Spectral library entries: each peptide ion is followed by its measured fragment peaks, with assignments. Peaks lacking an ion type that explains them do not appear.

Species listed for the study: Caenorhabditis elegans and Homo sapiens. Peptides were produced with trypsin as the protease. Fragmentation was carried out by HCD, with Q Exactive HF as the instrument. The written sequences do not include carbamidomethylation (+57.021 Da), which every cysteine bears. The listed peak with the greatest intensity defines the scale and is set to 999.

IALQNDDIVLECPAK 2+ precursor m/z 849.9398
<pre>
129.103	836 y1-18
130.087	559 y1-17
147.113	999 y1
157.134	286 a2
185.129	530 b2
200.140	601 y2-18
201.124	313 y2-17
315.203	355 y3
475.232	408 y4
717.356	371 y6
816.431	350 y7
1273.602	440 y11
</pre>
Est. probability: 99%

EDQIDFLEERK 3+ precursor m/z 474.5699
<pre>
101.071	359 immonium Q
102.056	343 a1
120.081	999 immonium F
129.103	254 y1-18
130.087	156 y1-17
147.113	300 y1
201.124	130 internal-ID-28
227.066	557 b2-18
229.118	155 internal-ID
235.108	636 internal-DF-28
244.093	397 internal-DQ
263.103	240 internal-DF
303.214	181 y2
337.695	256 y5^2
355.125	424 b3-18
411.228	373 y6^2
432.258	373 y3
468.744	367 y7^2
543.289	136 y4-18
561.300	956 y4
580.802	210 y9-17^2
674.386	596 y5
821.456	207 y6
936.477	268 y7
</pre>
Est. probability: 99%

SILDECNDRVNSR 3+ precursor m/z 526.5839
<pre>
112.087	35 immonium R-17
158.093	36 y1-17
173.129	999 a2
175.119	167 y1
201.124	232 b2
229.118	68 internal-LD
316.186	119 y5^2
475.262	37 y4
510.734	96 y8^2
566.250	54 y9-18^2
575.257	393 y9^2
624.261	55 y10-17^2
632.771	399 y10^2
680.306	48 y11-18^2
680.805	51 y11-17^2
689.313	742 y11^2
843.406	34 y7-17
</pre>
Est. probability: 99%

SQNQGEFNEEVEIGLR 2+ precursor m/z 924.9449
<pre>
175.119	402 y1
199.072	136 b2-17
216.098	639 b2
243.109	348 internal-QN
313.114	104 b3-17
330.142	179 b3
345.225	639 y3
458.308	362 y4
587.352	318 y5
686.428	214 y6
815.465	263 y7
944.505	320 y8
1058.552	474 y9
1205.619	728 y10
1334.654	227 y11
1391.679	999 y12
1502.714	124 y13-17
1519.747	181 y13
1633.779	250 y14
</pre>
Est. probability: 99%

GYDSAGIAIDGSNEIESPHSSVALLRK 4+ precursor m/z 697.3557
<pre>
193.097	999 a2
216.098	213 internal-SAG
221.092	340 b2
242.150	358 internal-AGI
244.092	211 internal-NE
331.125	327 internal-SNE
336.119	223 b3
505.809	378 y9^2
554.338	349 y10^2
597.853	250 y11^2
600.419	190 y5
653.374	209 y12-18^2
662.378	432 y12^2
718.915	408 y13^2
783.441	192 y14^2
786.521	189 y7
840.461	160 y15^2
840.955	191 y15^2 13C
873.557	365 y8
912.487	360 y17^2
961.486	274 y18-17^2
970.000	555 y18^2
1010.624	155 y9
1107.667	490 y10
1194.706	307 y11
1323.740	282 y12
</pre>
Est. probability: 99%

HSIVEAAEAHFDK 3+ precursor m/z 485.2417
<pre>
102.055	416 immonium E
110.072	999 immonium H
120.081	102 immonium F
129.103	138 y1-18
130.087	148 y1-17
147.113	175 y1
173.092	70 internal-EA-28
173.129	173 internal-SI-28
197.105	56 a2
201.088	63 internal-EA
201.123	133 internal-SI
209.104	115 internal-AH
225.098	395 b2
262.140	77 y2
273.637	96 y4^2
285.135	108 internal-HF
309.156	82 y5^2
320.138	59 internal-EAH-18
320.170	58 b3-18
338.145	93 internal-EAH
338.183	255 b3
356.173	73 internal-AHF
364.672	65 y6-18^2
400.159	63 internal-HFD
409.208	204 y3
437.251	298 b4
471.198	55 internal-AHFD
546.269	188 y4
548.287	84 b5-18
566.294	297 b5
617.306	198 y5
619.323	67 b6-18
637.332	172 b6
728.339	68 y6-18
746.347	133 y6
817.389	114 y7
888.422	100 y8
</pre>
Est. probability: 99%